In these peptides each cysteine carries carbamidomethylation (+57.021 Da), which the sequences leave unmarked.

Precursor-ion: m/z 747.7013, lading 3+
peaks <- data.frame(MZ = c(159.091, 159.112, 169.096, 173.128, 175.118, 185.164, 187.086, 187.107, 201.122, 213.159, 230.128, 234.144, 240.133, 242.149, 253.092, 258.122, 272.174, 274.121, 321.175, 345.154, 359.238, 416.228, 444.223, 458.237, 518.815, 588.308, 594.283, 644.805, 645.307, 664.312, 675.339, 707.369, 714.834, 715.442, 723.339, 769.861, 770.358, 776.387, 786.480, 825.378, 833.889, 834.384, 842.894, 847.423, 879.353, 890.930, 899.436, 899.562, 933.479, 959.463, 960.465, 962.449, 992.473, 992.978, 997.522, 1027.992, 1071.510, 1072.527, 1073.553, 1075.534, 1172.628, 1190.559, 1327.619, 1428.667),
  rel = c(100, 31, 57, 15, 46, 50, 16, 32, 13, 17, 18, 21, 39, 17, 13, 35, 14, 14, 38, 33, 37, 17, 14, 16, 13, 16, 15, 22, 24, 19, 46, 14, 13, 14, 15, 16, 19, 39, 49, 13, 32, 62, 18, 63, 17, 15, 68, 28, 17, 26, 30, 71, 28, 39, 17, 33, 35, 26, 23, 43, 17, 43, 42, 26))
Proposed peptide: VSAWLQQTHDIDATSNDLAR
Probability correct: 99%
Molecular formula: C95H149N29O34; Calculated monoisotopic mass: 2240.0822 Da; Mass error: -0.0 ppm; Intensity explained: 69%; Bonds covered: 16 of 19; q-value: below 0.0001; Measured neutral mass: 2240.082 Da; Order not fixed by the main ion series: N16-D17, L18-A19
Peaks accounted for: imm W 159.09; a2 159.11; b2-H2O 169.10; y1 175.12; b2 187.11; AW-CO internal 230.13; b3-H2O 240.13; LQ internal 242.15; HD internal 253.09; AW internal 258.12; SAW internal 345.15; y3 359.24; a4 416.23; b4 444.22; SAWL internal 458.24; y5 588.31; y12++ 664.31; y6 675.34; y13++ 714.83; y14-H2O++ 769.86; y14-NH3++ 770.36; y7 776.39; y15-H2O++ 833.89; y15-NH3++ 834.38; y15++ 842.89; y8 847.42; y16-NH3++ 890.93; y16++ 899.44; y9 962.45; y17++ 992.47; y17++ iso1 992.98; y18++ 1027.99; y19++ 1071.51; y10 1075.53; y11 1190.56; y12 1327.62; y13 1428.67

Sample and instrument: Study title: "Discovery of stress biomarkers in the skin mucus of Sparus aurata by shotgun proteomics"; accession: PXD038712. The biological material was derived from Sparus aurata. Experimental condition: material: skin mucus; treatment: hypoxia. The digesting enzyme was trypsin. Spectra from Q Exactive.